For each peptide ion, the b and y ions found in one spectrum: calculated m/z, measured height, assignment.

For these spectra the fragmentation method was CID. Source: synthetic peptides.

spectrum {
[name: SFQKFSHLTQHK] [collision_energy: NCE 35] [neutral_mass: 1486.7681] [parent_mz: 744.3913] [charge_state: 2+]
#            Product m/z  Abund        Ion
1            235.108      6            b2
2            284.172      16           y2
3            363.166      6            b3
4            412.230      6            y3
5            491.261      12           b4
6            513.278      38           y4
7            563.312      22           y9(2+)
8            602.809      6            b10(2+)
9            626.362      31           y5
10           627.341      28           y10(2+)
11           638.330      38           b5
12           671.339      100          b11(2+)
13           700.875      19           y11(2+)
14           725.362      28           b6
15           763.421      31           y6
16           850.453      88           y7
17           862.421      22           b7
18           975.505      47           b8
19           997.521      84           y8
20           1076.552     22           b9
21           1125.616     31           y9
22           1204.611     44           b10
23           1253.675     3            y10
24           1341.670     9            b11
}

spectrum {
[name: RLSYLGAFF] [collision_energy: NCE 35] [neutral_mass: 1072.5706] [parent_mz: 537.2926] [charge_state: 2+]
#            Product m/z  Abund        Ion
1            166.086      20           y1
2            270.192      2            b2
3            313.155      59           y2
4            357.224      2            b3
5            381.219      13           b7(2+)
6            384.192      2            y3
7            441.213      30           y4
8            454.753      56           b8(2+)
9            520.288      8            b4
10           554.297      5            y5
11           633.372      16           b5
12           690.393      5            b6
13           717.361      2            y6
14           761.430      100          b7
15           908.499      72           b8
}

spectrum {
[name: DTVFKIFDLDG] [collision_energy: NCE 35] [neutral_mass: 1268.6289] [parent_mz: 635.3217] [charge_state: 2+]
#            Product m/z  Abund        Ion
1            191.066      9            y2
2            217.082      5            b2
3            304.150      6            y3
4            316.150      10           b3
5            419.177      29           y4
6            463.219      14           b4
7            483.750      2            b8(2+)
8            527.284      14           y9(2+)
9            540.292      13           b9(2+)
10           566.246      19           y5
11           591.314      9            b5
12           597.806      100          b10(2+)
13           679.330      10           y6
14           704.398      25           b6
15           807.425      17           y7
16           851.466      75           b7
17           954.493      47           y8
18           966.493      21           b8
19           1053.562     14           y9
20           1079.577     47           b9
}

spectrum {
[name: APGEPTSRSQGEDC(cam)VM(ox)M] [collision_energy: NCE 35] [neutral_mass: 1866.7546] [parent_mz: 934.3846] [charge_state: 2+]
#            Product m/z  Abund        Ion
1            355.161      12           b4
2            553.262      3            b6
3            640.294      3            b7
4            658.257      3            y11(2+)
5            708.781      2            y12(2+)
6            757.308      100          y13(2+)
7            821.829      2            y14(2+)
8            850.340      13           y15(2+)
9            898.866      34           y16(2+)
10           1228.475     21           y10
11           1315.508     17           y11
12           1416.555     5            y12
13           1513.608     49           y13
14           1699.672     5            y15
}

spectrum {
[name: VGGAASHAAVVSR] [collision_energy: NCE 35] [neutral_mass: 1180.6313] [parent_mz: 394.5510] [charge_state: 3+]
#            Product m/z  Abund        Ion
1            157.097      6            b2
2            285.156      2            b4
3            361.219      4            y3
4            370.214      2            y7(2+)
5            411.217      1            b10(2+)
6            413.730      4            y8(2+)
7            449.249      15           y9(2+)
8            460.288      3            y4
9            484.767      4            y10(2+)
10           513.278      47           y11(2+)
11           531.325      2            y5
12           541.789      100          y12(2+)
13           602.362      2            y6
}

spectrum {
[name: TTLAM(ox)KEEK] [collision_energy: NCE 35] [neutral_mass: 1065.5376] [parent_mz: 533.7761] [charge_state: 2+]
#            Product m/z  Abund        Ion
1            203.103      12           b2
2            276.155      44           y2
3            316.187      5            b3
4            376.186      2            y6(2+)
5            387.224      17           b4
6            405.198      14           y3
7            432.728      100          y7(2+)
8            460.723      5            b8(2+)
9            483.252      21           y8(2+)
10           662.354      11           b6
11           680.328      22           y5
12           751.365      59           y6
13           791.397      70           b7
14           864.450      49           y7
15           920.439      26           b8
}

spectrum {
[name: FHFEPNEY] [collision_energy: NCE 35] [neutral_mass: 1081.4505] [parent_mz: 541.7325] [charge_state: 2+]
#            Product m/z  Abund        Ion
1            182.081      34           y1
2            281.126      2            b4(2+)
3            285.135      6            b2
4            311.124      6            y2
5            329.653      6            b5(2+)
6            386.674      2            b6(2+)
7            425.167      2            y3
8            432.203      6            b3
9            451.196      46           b7(2+)
10           522.219      47           y4
11           561.246      61           b4
12           651.262      4            y5
13           658.298      3            b5
14           772.341      24           b6
15           798.330      2            y6
16           901.384      100          b7
}

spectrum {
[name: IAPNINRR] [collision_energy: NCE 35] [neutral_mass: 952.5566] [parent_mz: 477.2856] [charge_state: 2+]
#            Product m/z  Abund        Ion
1            175.119      8            y1
2            185.128      3            b2
3            385.225      100          y6(2+)
4            390.230      6            b7(2+)
5            420.744      20           y7(2+)
6            445.263      5            y3
7            558.347      2            y4
8            769.443      5            y6
9            779.452      6            b7
}

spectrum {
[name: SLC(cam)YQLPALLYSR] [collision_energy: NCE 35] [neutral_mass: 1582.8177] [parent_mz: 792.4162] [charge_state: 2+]
#            Product m/z  Abund        Ion
1            262.151      3            y2
2            361.154      6            b3
3            425.214      15           y3
4            524.217      4            b4
5            538.298      14           y4
6            651.382      4            y5
7            652.276      10           b5
8            692.358      36           y11(2+)
9            722.420      2            y6
10           748.900      10           y12(2+)
11           765.360      41           b6
12           819.472      100          y7
13           932.556      36           y8
14           933.450      14           b8
15           1046.534     11           b9
16           1060.615     18           y9
17           1159.618     13           b10
18           1223.678     16           y10
19           1322.681     5            b11
20           1383.709     1            y11
}

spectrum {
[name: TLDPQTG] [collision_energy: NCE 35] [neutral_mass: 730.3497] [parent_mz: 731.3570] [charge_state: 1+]
#            Product m/z  Abund        Ion
1            305.146      2            y3
2            402.198      100          y4
3            517.225      47           y5
4            555.277      23           b5
5            656.325      69           b6
}

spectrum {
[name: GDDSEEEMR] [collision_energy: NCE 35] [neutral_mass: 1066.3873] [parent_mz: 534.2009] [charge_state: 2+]
#            Product m/z  Abund        Ion
1            173.056      4            b2
2            175.119      7            y1
3            288.083      8            b3
4            306.159      19           y2
5            375.115      9            b4
6            435.202      29           y3
7            448.177      34           y7(2+)
8            504.157      30           b5
9            505.690      7            y8(2+)
10           564.245      100          y4
11           633.200      10           b6
12           693.287      32           y5
13           762.242      9            b7
14           780.319      23           y6
15           893.283      8            b8
16           895.346      16           y7
}

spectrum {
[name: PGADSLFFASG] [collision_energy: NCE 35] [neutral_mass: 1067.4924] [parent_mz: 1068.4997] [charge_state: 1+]
#            Product m/z  Abund        Ion
1            341.146      46           b4
2            381.177      1            y4
3            428.178      6            b5
4            528.245      1            y5
5            541.262      15           b6
6            641.329      2            y6
7            688.330      41           b7
8            728.361      7            y7
9            835.398      61           b8
10           843.388      4            y8
11           906.436      100          b9
12           914.425      2            y9
13           971.447      2            y10
14           993.468      75           b10
}

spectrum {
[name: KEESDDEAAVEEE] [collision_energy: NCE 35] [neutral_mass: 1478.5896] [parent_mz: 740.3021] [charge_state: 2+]
#            Product m/z  Abund        Ion
1            277.103      8            y2
2            352.640      1            b6(2+)
3            387.187      3            b3
4            406.146      20           y3
5            474.219      1            b4
6            488.199      4            b9(2+)
7            505.214      22           y4
8            537.733      5            b10(2+)
9            576.251      16           y5
10           589.246      5            b5
11           602.254      14           b11(2+)
12           647.288      12           y6
13           666.776      71           b12(2+)
14           704.273      6            b6
15           776.331      4            y7
16           833.316      12           b7
17           891.358      4            y8
18           904.353      21           b8
19           975.390      41           b9
20           1006.385     1            y9
21           1074.459     100          b10
22           1093.417     2            y10
23           1203.501     36           b11
24           1222.459     4            y11
25           1332.544     6            b12
}